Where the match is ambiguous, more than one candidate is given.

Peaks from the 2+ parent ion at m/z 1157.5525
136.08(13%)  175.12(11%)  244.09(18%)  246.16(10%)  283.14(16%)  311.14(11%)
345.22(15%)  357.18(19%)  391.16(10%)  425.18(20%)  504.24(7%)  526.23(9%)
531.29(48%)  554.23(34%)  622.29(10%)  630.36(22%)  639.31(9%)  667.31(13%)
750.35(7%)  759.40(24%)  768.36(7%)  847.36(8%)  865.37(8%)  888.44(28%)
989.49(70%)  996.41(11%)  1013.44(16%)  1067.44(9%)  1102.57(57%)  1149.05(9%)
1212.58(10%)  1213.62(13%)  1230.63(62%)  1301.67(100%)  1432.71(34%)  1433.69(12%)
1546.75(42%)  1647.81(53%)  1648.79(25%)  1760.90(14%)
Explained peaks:
y_1 +R 175.12
y_2 +A 246.16
y_3 +V 345.22
y_5 +GE 531.29
y_6 +V 630.36
y_7 +E 759.40
y_8 +E 888.44
y_9 +T 989.49
y_10 +L 1102.57
y_11 +Q 1230.63
y_12 +A 1301.67
y_13 +M 1432.71
y_14 +N 1546.75
y_15 +T 1647.81
y_16 +L 1760.90
b_2 +YF 311.14
b_3 +N 425.18
b_4 +E 554.23
b_5 +L 667.31
b_6 +T 768.36
b_8 +NM 1013.44
y_11-NH3 1213.62
b_6-H2O 750.35
b_7-NH3 865.37
b_8-NH3 996.41
b_9-NH3 1067.44
a_2 283.14
a_4 526.23
a_5 639.31
p-NH3++ 1149.05
int NE 244.09
int NEL 357.18
int FNE 391.16
imm(Y) 136.08
First choice: YFNELTNMAQLTEEVGEVAR, probability 99%
Modified residues: none; Calculated monoisotopic mass: 2313.0947 Da; Error: -1.8 ppm; Bond coverage: 17 of 19; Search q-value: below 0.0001; Taxon: Cellulophaga lytica; Order not shown by the fragments: Y1-F2, G16-E17

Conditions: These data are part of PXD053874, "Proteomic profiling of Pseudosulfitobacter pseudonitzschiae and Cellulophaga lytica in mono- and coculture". Organisms in this study: Cellulophaga lytica and Pseudosulfitobacter pseudonitzschiae. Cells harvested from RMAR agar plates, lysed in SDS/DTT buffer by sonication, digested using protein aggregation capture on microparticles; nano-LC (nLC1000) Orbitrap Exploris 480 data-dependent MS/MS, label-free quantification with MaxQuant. The enzyme used for digestion was trypsin. Spectra were acquired by HCD fragmentation; the instrument was Orbitrap Exploris 480.